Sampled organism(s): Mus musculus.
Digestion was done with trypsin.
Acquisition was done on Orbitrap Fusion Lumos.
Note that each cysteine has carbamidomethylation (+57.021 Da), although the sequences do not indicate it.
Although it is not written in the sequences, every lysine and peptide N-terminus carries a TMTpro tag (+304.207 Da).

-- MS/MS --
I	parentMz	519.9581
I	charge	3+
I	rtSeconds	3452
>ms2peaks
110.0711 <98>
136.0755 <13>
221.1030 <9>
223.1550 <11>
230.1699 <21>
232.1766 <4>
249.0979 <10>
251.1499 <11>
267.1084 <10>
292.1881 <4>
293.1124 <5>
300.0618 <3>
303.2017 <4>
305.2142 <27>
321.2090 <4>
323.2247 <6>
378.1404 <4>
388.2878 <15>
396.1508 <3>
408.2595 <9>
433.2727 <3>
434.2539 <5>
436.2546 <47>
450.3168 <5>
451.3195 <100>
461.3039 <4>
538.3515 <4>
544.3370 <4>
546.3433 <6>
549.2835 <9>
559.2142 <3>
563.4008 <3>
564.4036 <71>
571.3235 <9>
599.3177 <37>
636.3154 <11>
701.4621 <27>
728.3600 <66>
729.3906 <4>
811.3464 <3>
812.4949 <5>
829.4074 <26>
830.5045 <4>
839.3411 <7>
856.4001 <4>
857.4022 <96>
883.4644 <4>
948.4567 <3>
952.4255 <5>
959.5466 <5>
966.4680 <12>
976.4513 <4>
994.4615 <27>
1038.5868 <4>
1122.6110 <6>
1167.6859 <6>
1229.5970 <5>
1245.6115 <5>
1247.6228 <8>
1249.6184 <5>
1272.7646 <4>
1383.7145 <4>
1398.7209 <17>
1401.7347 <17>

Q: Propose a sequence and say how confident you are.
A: MYEEHLK
Certainty: 99%

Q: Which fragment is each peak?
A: immonium H = 110.0711; immonium Y = 136.0755; int(HL-CO) = 223.1550; int(EH-H2O) = 249.0979; int(HL) = 251.1499; int(EH) = 267.1084; int(YE) = 293.1124; tag ion = 305.2142; int(EEH-H2O) = 378.1404; int(EEH) = 396.1508; a1 = 408.2595; b1 = 436.2546; y1 = 451.3195; int(YEEH) = 559.2142; y2 = 564.4036; a2 = 571.3235; b2 = 599.3177; y3 = 701.4621; b3 = 728.3600; y4-H2O = 812.4949; a4 = 829.4074; y4 = 830.5045; b4 = 857.4022; y5 = 959.5466; a5 = 966.4680; b5-H2O = 976.4513; b5 = 994.4615; y6 = 1122.6110

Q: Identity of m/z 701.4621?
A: The signal at m/z 701.4621 is annotated y3: the last 3 residues (HLK), charge 1+.

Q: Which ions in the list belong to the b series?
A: b1, b2, b3, b4 and b5.

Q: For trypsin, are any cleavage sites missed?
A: Missed sites: 0.

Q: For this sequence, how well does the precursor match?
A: A theoretical m/z of 519.9579 puts the error at +0.4 ppm.